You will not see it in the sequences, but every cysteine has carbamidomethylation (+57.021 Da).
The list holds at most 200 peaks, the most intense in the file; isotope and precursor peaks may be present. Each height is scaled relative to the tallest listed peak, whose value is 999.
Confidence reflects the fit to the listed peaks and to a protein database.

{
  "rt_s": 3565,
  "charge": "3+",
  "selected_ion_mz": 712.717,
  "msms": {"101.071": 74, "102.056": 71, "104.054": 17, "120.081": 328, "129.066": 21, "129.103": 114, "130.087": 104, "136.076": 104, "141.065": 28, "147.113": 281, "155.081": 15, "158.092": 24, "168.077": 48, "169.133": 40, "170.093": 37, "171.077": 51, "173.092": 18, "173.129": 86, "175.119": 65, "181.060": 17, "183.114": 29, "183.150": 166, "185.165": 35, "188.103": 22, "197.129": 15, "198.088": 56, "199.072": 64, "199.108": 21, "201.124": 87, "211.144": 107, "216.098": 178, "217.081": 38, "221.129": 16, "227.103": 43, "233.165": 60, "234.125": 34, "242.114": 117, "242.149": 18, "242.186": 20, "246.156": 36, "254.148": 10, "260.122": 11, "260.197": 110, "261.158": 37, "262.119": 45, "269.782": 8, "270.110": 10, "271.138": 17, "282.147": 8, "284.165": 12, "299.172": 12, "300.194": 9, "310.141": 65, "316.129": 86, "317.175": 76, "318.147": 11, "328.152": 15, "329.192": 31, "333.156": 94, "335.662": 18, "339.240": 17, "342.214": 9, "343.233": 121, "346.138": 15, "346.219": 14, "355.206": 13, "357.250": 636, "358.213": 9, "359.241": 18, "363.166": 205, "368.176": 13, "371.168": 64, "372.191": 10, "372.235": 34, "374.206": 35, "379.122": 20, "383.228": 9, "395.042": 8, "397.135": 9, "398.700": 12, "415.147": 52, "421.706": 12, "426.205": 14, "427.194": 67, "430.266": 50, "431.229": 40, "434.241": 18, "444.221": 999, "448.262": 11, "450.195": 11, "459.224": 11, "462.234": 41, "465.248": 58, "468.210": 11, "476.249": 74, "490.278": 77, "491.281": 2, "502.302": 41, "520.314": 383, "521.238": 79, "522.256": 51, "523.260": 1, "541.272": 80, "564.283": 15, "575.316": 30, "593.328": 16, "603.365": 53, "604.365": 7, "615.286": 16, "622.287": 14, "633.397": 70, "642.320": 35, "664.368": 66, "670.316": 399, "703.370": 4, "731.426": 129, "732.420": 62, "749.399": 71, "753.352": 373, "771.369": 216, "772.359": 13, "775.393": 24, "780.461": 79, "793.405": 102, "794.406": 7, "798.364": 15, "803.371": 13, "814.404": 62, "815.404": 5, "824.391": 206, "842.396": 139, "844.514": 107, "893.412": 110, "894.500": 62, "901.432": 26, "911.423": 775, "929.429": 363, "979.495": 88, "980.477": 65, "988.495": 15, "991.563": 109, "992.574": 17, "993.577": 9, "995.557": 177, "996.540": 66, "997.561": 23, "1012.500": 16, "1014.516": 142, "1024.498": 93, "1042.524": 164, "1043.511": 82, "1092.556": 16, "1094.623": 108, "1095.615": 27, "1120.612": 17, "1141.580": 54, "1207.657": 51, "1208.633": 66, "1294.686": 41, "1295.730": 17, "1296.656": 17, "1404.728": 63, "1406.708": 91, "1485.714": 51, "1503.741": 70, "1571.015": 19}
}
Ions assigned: y1 = 147.11, y2 = 260.20, y3 = 357.25, y4 = 520.31, y5 = 633.40, y6 = 780.46, y7 = 894.50, y8 = 995.56, y9 = 1094.62, b3 = 329.19, b4 = 444.22, b5 = 541.27, b5++ = 271.14, b6 = 670.32, b6++ = 335.66, b7 = 771.37, b8 = 842.40, b8++ = 421.71, b9 = 929.43, b10 = 1042.52, b11 = 1141.58, b14 = 1503.74, y1-H2O = 129.10, y1-NH3 = 130.09, y2-H2O = 242.19, y3-H2O = 339.24, y4-H2O = 502.30, b4-H2O = 426.21, b4-NH3 = 427.19, b7-H2O = 753.35, b8-H2O = 824.39, b9-H2O = 911.42, b10-H2O = 1024.50, b14-H2O = 1485.71, a6 = 642.32, a8 = 814.40, a9 = 901.43, a10 = 1014.52, internal TA-H2O = 155.08, internal TA = 173.09, internal SL-CO = 173.13, internal SL-H2O = 183.11, internal PL-CO = 183.15, internal PE-CO = 199.11, internal SL = 201.12, internal PL = 211.14, internal PE = 227.10, internal FI-CO = 233.17, internal NF-CO = 234.13, internal TAS-H2O = 242.11, internal TAS = 260.12, internal FI = 261.16, internal NF = 262.12, internal SLV = 300.19, internal PET-H2O = 310.14, internal PET = 328.15, internal TNF = 363.17, internal IYP = 374.21, internal VTNF = 462.23, internal TNFI = 476.25, imm(E) = 102.06, imm(F) = 120.08, imm(Y) = 136.08, a8 isotope = 815.40
Matches:
- RTADPETASLVTNFIYPLK, probability 99%
Calculated monoisotopic mass: 2135.1263 Da
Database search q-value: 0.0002
Residues the ladder does not order: R1-A3
Likely interfering peptide: QSSEFIQLMLAR, 2+, precursor 711.88. Ions: y1 = 175.12, b2 = 216.10, y2 = 246.16, y3 = 359.24, y4 = 490.28, y5 = 603.37, y6 = 731.43, y9 = 1120.61, y10 = 1207.66, y11 = 1294.69

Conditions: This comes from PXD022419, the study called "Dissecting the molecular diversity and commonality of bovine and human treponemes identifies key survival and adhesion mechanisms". Sample conditions: organism: Treponema pedis; material: cell pellet. Peptides were generated by digestion with trypsin. Instrument used: Q Exactive.